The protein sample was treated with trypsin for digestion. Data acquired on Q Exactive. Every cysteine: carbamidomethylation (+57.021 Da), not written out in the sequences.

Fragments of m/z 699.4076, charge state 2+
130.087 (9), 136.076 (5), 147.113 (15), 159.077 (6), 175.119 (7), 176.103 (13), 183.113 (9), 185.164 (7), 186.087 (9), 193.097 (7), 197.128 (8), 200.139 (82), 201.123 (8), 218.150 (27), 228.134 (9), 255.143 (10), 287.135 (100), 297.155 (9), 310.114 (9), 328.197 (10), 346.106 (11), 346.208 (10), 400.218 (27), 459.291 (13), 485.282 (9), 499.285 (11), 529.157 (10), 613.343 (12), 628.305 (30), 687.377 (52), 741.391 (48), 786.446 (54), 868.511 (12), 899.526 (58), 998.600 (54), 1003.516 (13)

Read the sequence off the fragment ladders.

Neutral mass 1396.801 Da (precursor m/z 699.4076, 2+).

y ladder from the C-terminus, baseline water + proton = 19.018:
y1 147.113: +128.095 = K
y2 218.150: +71.037 = A
y3 346.208: +128.058 = Q
y4 459.291: +113.083 = L/I
y6 687.377: +228.086 = a gap consistent with M + P, or N + N
y7 786.446: +99.069 = V
y8 899.526: +113.080 = L/I
y9 998.600: +99.074 = V
From the last y ion to the whole peptide (MH+): 399.21 = an unread stretch

b ions read from the N-terminal end; the starting point is a proton (1.007):
b2 159.077: +158.070 = a gap consistent with A + S, or G + T
b3 287.135: +128.058 = Q
b4 400.218: +113.083 = L/I
b5 499.285: +99.067 = V

That gives [158.070 Da]QLVLV[228.086 Da]LQAK; these steps do not settle the rest. Read L as L or I.

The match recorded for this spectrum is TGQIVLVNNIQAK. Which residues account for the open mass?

158.070 Da is TG, whose residues add up to 158.069.
228.086 Da is NN, whose residues add up to 228.086.
Calculated mass 1396.804 Da; observed 1396.801 Da.

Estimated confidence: confident, 99%
Fragment ions: 287.135 b3 | 200.139 y2-H2O | 899.526 y8 | 998.600 y9 | 786.446 y7 | 687.377 y6 | 400.218 b4 | 218.150 y2 | 147.113 y1 | 459.291 y4 | 499.285 b5 | 328.197 y3-H2O | 346.208 y3 | 228.134 int. NI | 130.087 y1-NH3 | 186.087 int. GQ | 201.123 y2-NH3 | 159.077 b2